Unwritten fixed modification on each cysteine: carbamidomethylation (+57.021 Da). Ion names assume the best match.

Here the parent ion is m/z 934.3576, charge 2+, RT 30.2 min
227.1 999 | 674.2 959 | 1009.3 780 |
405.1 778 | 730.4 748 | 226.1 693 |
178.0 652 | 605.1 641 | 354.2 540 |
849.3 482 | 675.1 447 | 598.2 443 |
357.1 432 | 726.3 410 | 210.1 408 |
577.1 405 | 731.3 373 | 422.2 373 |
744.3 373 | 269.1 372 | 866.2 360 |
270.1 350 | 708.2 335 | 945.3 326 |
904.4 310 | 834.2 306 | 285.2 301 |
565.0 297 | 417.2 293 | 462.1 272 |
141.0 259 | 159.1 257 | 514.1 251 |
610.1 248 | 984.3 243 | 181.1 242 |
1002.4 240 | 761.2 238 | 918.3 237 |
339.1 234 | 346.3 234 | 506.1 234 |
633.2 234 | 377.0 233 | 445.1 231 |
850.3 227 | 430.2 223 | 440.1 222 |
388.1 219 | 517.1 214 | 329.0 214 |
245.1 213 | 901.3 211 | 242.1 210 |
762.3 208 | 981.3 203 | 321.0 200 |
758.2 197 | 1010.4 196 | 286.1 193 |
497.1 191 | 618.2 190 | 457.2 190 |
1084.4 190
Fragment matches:
m/z 285.2: b4
m/z 445.1: b5 +C
m/z 605.1: b6 +C
m/z 849.3: b8 +PM(+15.99)
m/z 1009.3: b9 +C
m/z 226.1: y2-H2O
m/z 1002.4: y10-NH3
m/z 417.2: a5
m/z 850.3: b8 isotope
m/z 1010.4: b9 isotope
Proposed peptides:
- VGGACCPM(+15.99)CPGDSTGTQP - 0.90
Theoretical neutral mass: 1866.7005 Da; Mass error: +0.1 ppm; Share of listed intensity explained: 19%; Backbone bonds with an ion: 5 of 17; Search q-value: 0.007; Precursor neutral mass: 1866.701 Da; Residues whose order the peaks leave open: V1-A4, P7-M8, P10-P18

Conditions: Protease: trypsin. The peptide ions were fragmented by HCD. MS2 resolution: low (0.5 m/z tolerance).